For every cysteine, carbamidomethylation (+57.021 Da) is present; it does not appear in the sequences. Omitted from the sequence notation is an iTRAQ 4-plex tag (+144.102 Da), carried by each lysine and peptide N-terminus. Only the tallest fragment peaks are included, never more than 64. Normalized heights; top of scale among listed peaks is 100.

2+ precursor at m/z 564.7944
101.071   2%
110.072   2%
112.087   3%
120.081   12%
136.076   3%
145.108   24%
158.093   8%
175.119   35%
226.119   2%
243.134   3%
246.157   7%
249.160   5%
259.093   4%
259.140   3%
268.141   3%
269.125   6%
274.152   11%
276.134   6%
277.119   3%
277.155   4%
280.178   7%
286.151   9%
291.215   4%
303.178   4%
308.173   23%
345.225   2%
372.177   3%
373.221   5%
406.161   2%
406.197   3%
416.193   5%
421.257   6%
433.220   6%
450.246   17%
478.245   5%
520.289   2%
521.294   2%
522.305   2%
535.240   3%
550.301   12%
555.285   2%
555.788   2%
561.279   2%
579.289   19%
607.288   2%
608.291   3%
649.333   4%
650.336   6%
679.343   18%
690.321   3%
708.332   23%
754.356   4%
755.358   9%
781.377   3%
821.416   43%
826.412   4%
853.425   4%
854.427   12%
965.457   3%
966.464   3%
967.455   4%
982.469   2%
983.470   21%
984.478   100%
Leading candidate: YIEEFQR
Conf.: 99%
Alternative assignments: n/a
Chemical formula: C49[13C]3H77N12[15N]O15; Mass error: +0.8 ppm; Bond coverage: 6 of 6; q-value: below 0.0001; Precursor neutral mass: 1127.574 Da
Fragment ions: 175.119 = y1 +R, 303.178 = y2 +Q, 450.246 = y3 +F, 579.289 = y4 +E, 708.332 = y5 +E, 821.416 = y6 +I, 308.173 = b1 +Y, 421.257 = b2 +I, 550.301 = b3 +E, 679.343 = b4 +E, 826.412 = b5 +F, 158.093 = y1-NH3, 286.151 = y2-NH3, 433.220 = y3-NH3, 561.279 = y4-H2O, 690.321 = y5-H2O, 280.178 = a1, 522.305 = a3, 555.788 = p-H2O 2+, 243.134 = IE internal, 259.093 = EE internal, 276.134 = FQ internal, 277.119 = EF internal, 372.177 = IEE internal, 406.161 = EEF internal, 101.071 = immonium Q, 112.087 = immonium R-NH3, 120.081 = immonium F, 136.076 = immonium Y, 145.108 = whole tag

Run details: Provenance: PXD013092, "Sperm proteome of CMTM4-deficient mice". The sample was sourced from Mus musculus. The sample: material: sperm; itraq mix: Cmtm4 knockout and wild type. For digestion, trypsin was used. Mass spectrometer: Q Exactive.